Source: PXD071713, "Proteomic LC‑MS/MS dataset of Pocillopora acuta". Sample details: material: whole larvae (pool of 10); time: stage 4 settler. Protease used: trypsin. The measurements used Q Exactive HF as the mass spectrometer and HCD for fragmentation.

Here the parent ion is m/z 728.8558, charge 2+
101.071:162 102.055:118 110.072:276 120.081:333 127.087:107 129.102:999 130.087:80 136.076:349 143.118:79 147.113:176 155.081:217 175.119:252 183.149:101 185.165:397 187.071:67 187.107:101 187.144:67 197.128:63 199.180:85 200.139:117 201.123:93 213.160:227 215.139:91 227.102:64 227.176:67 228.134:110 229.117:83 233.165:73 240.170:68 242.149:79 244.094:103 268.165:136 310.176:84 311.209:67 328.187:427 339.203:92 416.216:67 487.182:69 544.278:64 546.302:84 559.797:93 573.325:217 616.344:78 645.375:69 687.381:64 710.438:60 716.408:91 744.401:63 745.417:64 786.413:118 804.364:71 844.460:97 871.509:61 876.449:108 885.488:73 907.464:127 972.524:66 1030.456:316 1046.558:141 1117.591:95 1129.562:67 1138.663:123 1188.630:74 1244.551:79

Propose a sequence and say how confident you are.
LVDVPEMEYYAK 99%

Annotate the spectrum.
y1-H2O 129.102
b3 328.187
a2 185.165
immonium Y 136.076
y8 1030.456
b2 213.160
y1 147.113
immonium E 102.055
y2-H2O 200.139
y2-NH3 201.123
b3-H2O 310.176
y1-NH3 130.087
y10 1244.551
y6 804.364
internal PEME 487.182
y4 544.278

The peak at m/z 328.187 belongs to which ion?
The ion observed at m/z 328.187 is b3. It represents the first 3 residues (LVD), charge 1+.

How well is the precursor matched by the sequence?
Calc. m/z 728.8551, error +1.0 ppm.